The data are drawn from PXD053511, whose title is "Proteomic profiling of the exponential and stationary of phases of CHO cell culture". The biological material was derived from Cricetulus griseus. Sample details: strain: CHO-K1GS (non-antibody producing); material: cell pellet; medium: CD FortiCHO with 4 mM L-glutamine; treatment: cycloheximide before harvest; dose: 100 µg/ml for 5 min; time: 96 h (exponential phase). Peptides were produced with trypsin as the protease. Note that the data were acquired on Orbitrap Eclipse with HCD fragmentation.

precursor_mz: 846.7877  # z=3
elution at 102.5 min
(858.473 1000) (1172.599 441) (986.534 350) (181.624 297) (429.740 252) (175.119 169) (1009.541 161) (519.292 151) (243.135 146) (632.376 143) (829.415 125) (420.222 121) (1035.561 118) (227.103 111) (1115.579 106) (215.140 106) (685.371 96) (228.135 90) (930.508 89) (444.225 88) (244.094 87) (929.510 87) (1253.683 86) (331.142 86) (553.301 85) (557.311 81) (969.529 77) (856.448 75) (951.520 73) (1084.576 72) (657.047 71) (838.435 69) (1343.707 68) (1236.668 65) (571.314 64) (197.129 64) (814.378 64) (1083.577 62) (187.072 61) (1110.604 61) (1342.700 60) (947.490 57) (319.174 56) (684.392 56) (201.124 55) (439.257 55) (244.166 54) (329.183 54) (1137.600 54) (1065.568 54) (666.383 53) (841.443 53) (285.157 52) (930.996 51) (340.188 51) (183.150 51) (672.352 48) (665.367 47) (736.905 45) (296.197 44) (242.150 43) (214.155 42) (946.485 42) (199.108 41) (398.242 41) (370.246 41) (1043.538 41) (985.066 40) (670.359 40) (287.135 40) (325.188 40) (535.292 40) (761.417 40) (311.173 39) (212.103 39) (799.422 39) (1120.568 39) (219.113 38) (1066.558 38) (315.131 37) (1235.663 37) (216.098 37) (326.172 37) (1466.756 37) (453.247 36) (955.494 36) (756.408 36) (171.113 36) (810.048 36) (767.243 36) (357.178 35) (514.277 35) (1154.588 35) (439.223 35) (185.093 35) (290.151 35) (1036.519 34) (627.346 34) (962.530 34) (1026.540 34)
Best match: EIINTIDGIGGLGIGEGAPEIVTGSR, near certain, 98%
Modifications: none
Molecular formula: C109H184N30O39
Bonds covered: 21 of 25
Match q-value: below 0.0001
From protein: Dynein axonemal assembly factor 10 (Dnaaf10, G3HEG2)
Neutral mass: 2537.341 Da
Peak identities:
  171.113 GI internal
  175.119 y1
  187.072 GE internal
  199.108 PE-CO internal
  201.124 VT internal
  215.140 a2
  216.098 NT internal
  227.103 PE internal
  228.135 IN internal
  243.135 b2
  244.094 GEG internal
  285.157 GIGG internal
  311.173 INT-H2O internal
  315.131 GEGA internal
  319.174 y3
  329.183 INT internal
  340.188 PEI internal
  357.178 GIGE internal
  420.222 y4
  429.740 y8 2+
  439.257 PEIV internal
  519.292 y5
  553.301 b5-H2O
  571.314 b5
  632.376 y6
  666.383 b6-H2O
  684.392 b6
  761.417 y7
  799.422 b7
  838.435 b8-H2O
  841.443 y8-NH3
  856.448 b8
  858.473 y8
  929.510 y9
  930.508 y9 iso1
  951.520 b9-H2O
  969.529 b9
  986.534 y10
  1009.541 b10-NH3
  1026.540 b10
  1065.568 b11-H2O
  1066.558 b11-NH3
  1083.577 b11
  1084.576 b11 iso1
  1115.579 y11
  1154.588 y12-H2O
  1172.599 y12
  1235.663 b13-H2O
  1236.668 b13-NH3
  1253.683 b13
  1342.700 y14
  1343.707 y14 iso1